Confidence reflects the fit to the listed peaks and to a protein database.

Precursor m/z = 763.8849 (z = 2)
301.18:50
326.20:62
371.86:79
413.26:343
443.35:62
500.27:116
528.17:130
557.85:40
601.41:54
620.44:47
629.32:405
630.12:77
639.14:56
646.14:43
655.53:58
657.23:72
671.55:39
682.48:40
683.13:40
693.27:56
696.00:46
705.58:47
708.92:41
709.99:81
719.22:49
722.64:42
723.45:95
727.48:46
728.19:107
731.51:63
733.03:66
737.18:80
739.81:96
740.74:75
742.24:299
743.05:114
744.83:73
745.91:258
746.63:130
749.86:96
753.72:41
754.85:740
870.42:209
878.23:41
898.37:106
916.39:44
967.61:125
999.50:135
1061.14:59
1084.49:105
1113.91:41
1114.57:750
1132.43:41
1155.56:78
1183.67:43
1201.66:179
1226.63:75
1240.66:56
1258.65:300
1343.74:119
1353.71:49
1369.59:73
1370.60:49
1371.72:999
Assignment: (+229.16)-AAAGELQEDSGLH (confidence 99%)
Modified residues: a TMT 6/10/11-plex tag on the N-terminus
Monoisotopic mass: 1525.7575 Da
Precursor error: -1.5 ppm
Explained intensity: 64%
Source protein: EF-hand domain-containing protein D2 (Efhd2, Q4FZY0)
Location: 159-171
Peptide ends: one end was not made by the enzyme
Order taken from the database: L6-Q7
Annotated peaks:
ion	m/z
y3	326.20
y4	413.26
y5	528.17
y6	657.23
y8	898.37
y10	1084.49
y11	1155.56
y12	1226.63
b1	301.18
b3	443.35
b4	500.27
b5	629.32
b7	870.42
b8	999.50
b9	1114.57
b10	1201.66
b11	1258.65
b12	1371.72
b10-18	1183.67
b11-18	1240.66
b12-18	1353.71
a5	601.41
a12	1343.74
prec-18^2	754.85

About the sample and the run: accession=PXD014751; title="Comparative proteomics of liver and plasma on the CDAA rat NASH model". Origin (species): Rattus norvegicus. Sample conditions: strain: Han Wistar (RjHan:WI); time: 12 weeks on diet; diet: CDAA and CSAA animals mixed in one TMT plex. The protease used was trypsin. Data were collected with CID fragmentation on Orbitrap Fusion Lumos. Fragment tolerance: 0.5 m/z.